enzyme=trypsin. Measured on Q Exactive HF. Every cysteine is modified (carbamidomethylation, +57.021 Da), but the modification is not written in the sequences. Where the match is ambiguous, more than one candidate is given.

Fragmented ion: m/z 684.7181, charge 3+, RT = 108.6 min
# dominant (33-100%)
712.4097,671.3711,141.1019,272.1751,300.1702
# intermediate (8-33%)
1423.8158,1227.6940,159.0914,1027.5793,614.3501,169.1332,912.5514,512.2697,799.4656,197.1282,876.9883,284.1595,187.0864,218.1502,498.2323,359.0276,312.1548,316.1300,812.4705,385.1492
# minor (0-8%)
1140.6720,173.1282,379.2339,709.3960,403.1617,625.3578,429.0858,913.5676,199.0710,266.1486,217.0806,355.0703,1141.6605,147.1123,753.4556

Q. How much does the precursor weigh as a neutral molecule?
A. From (m/z − 1.00728) × 3 we get 2051.132 Da.

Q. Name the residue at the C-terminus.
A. Lysine, symbol K.

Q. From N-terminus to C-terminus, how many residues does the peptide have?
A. Number of residues: 18.

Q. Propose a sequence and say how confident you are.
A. IWESIPVSIDLKPINEAK
Chance of being right: 99%
Also possible: nothing close

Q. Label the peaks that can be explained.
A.
| m/z | ion |
|---|---|
| 147.1123 | y1 |
| 218.1502 | y2 |
| 671.3711 | y6 |
| 799.4656 | y7 |
| 912.5514 | y8 |
| 1027.5793 | y9 |
| 1140.6720 | y10 |
| 1227.6940 | y11 |
| 614.3501 | y11^2 |
| 1423.8158 | y13 |
| 712.4097 | y13^2 |
| 812.4705 | y15^2 |
| 876.9883 | y16^2 |
| 300.1702 | b2 |
| 498.2323 | b4-H2O |
| 272.1751 | a2 |
| 169.1332 | int. PV-CO |
| 197.1282 | int. PV |
| 199.0710 | int. ES-H2O |
| 217.0806 | int. ES |
| 266.1486 | int. PVS-H2O |
| 284.1595 | int. PVS |
| 316.1300 | int. WE |
| 385.1492 | int. WES-H2O |
| 403.1617 | int. WES |
| 512.2697 | int. PVSID |
| 625.3578 | int. PVSIDL |
| 159.0914 | imm. W |

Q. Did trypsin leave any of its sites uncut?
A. Missed cleavages: none.

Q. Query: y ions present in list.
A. y1, y2, y6, y7, y8, y9, y10, y11, y13, y15 and y16.